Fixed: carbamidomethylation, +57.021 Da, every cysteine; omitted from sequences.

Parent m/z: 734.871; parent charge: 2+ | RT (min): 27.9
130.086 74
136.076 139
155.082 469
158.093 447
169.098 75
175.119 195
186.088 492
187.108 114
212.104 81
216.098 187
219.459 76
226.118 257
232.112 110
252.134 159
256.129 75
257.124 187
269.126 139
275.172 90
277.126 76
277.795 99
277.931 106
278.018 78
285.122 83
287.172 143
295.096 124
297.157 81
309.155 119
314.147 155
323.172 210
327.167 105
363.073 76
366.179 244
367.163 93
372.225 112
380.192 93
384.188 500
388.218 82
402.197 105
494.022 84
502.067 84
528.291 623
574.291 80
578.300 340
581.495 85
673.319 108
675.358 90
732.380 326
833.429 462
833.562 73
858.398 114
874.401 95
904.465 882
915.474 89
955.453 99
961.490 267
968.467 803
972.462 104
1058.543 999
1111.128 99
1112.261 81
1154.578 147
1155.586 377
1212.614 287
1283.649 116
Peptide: GAQGPPGATGFPGAAGR (prob. 0.98)
Monoisotopic mass: 1467.7219 Da | Explained intensity: 63% | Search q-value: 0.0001 | Observed mass: 1467.727 Da | Order not shown by the fragments: G1-Q3, P12-G16
Matched peaks: 175.119 y1, 528.291 y6, 675.358 y7, 732.380 y8, 833.429 y9, 904.465 y10, 961.490 y11, 1058.543 y12, 1155.586 y13, 578.300 y13++, 1212.614 y14, 257.124 b3, 314.147 b4, 158.093 y1-NH3, 155.082 int. GP, 186.088 int. QG, 226.118 int. PGA, 252.134 int. GPP, 297.157 int. PGAA, 309.155 int. GPPG, 323.172 int. PPGA, 327.167 int. PGAT, 380.192 int. QGPP, 384.188 int. PGATG

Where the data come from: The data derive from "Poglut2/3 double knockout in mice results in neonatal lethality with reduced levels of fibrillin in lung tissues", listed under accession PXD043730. Material from Mus musculus was analysed. The peptides result from digestion with trypsin. Tandem mass spectra were obtained on Q Exactive by means of HCD fragmentation.